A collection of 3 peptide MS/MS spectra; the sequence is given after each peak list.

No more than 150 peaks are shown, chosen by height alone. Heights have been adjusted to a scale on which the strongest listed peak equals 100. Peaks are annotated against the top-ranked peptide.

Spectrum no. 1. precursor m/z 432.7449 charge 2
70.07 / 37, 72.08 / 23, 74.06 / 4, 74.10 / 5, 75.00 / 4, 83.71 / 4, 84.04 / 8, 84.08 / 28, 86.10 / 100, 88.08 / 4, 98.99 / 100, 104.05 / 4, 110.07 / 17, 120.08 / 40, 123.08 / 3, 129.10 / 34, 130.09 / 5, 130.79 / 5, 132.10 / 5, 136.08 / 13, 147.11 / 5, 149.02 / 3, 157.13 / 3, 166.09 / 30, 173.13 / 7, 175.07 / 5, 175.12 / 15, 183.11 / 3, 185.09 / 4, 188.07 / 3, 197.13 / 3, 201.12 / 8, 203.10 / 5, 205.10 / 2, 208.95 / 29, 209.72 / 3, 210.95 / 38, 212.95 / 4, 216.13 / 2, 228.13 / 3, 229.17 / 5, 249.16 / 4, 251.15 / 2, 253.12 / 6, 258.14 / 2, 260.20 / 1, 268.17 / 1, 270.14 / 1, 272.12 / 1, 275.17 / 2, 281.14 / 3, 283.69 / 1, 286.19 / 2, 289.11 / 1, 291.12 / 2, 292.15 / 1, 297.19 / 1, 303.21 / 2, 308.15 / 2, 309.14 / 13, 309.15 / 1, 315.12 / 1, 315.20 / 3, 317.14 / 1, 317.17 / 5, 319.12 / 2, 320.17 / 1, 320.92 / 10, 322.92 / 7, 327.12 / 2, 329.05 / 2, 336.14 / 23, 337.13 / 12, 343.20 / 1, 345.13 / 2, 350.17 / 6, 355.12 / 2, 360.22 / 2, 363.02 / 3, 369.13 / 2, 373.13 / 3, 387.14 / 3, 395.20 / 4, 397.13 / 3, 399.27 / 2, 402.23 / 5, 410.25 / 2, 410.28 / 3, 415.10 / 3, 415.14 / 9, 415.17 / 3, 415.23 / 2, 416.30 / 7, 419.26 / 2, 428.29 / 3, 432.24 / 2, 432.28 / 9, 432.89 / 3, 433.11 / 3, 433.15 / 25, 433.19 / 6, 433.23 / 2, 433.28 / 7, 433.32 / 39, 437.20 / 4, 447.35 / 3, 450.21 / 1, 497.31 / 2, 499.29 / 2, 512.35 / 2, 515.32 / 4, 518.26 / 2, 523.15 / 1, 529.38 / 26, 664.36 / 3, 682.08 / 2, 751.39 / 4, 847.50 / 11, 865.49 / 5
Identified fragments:
166.09 → y1
253.12 → y2
350.17 → y3
437.20 → y4
664.36 → y6
751.39 → y7
201.12 → b2
428.29 → b4
515.32 → b5
518.26 → y5-H2O
183.11 → b2-H2O
410.28 → b4-H2O
497.31 → b5-H2O
249.16 → b5-H2O++
173.13 → a2
272.12 → int SPS
297.19 → int SKV-H2O
315.20 → int SKV
402.23 → int SKVS
70.07 → P immonium
72.08 → V immonium
84.08 → K-NH3 immonium
86.10 → L/I immonium
120.08 → F immonium
Best candidate: LSKVSPSF
Assignment confidence: 95%
Close rivals: none in contention
PTMs: none; Elemental formula: C40H65N9O12; Calculated mass: 863.4753 Da; Protein match: Origin recognition complex subunit 2 (ORC2, Q13416); Measured neutral mass: 863.475 Da

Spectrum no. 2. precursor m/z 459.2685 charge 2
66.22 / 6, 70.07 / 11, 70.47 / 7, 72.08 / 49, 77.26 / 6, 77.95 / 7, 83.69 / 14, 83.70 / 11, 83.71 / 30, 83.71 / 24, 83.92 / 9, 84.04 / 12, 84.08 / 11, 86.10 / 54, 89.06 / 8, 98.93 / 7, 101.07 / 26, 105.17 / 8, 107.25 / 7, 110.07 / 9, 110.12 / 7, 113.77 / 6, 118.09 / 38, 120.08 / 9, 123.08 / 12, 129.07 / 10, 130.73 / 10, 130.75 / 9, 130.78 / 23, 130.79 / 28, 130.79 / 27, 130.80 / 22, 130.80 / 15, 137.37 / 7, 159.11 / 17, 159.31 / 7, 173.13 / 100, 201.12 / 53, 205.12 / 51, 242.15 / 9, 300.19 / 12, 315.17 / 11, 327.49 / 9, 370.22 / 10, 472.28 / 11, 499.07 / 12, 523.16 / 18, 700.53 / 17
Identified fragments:
118.09 → y1
205.12 → y2
201.12 → b2
300.19 → b3
472.28 → b5
315.17 → y3-H2O
173.13 → a2
242.15 → int LQ
72.08 → V immonium
84.04 → Q-NH3 immonium
86.10 → L/I immonium
101.07 → Q immonium
Best candidate: SLVATLQSV
Assignment confidence: 85%
Close rivals: something else (confidence 15%)
PTMs: none; Elemental formula: C40H72N10O14; Calculated mass: 916.5229 Da; Protein match: Interferon alpha-inducible protein 27-like protein 2 (IFI27L2, Q9H2X8); Measured neutral mass: 916.522 Da

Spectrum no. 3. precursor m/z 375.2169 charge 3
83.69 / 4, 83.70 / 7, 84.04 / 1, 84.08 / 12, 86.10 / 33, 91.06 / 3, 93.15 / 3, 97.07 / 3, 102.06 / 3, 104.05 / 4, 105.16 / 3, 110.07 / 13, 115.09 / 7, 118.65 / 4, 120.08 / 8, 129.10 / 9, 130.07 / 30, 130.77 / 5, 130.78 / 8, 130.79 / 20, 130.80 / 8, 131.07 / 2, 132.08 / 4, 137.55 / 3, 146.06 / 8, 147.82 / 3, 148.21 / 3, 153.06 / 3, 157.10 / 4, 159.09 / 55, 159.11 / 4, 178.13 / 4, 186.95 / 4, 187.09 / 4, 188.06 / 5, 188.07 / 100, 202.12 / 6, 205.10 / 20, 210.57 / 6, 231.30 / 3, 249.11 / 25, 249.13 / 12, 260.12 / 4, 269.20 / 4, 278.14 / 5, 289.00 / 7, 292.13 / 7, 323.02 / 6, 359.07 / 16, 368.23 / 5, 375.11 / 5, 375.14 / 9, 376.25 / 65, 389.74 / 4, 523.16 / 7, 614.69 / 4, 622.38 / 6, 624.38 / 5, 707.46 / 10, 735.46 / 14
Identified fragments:
205.10 → y1
292.13 → y2
622.38 → b5
735.46 → b6
368.23 → b6++
187.09 → y1-H2O
120.08 → b2-NH3++
707.46 → a6
84.08 → K-NH3 immonium
86.10 → L/I immonium
110.07 → H immonium
159.09 → W immonium
Best candidate: RVKTHLPSW
Assignment confidence: 90%
Close rivals: none in contention
PTMs: none; Elemental formula: C52H82N16O12; Calculated mass: 1122.6298 Da; Protein match: Zinc finger protein 22 (ZNF22, P17026); Measured neutral mass: 1122.629 Da

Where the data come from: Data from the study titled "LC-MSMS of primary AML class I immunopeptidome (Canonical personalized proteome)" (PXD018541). organism=Homo sapiens. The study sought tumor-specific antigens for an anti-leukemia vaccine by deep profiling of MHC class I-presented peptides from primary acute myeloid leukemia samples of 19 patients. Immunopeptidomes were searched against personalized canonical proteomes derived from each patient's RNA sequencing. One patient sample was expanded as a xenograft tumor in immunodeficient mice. The analysis was done without digesting the sample with a protease. MS/MS acquired on Q Exactive HF.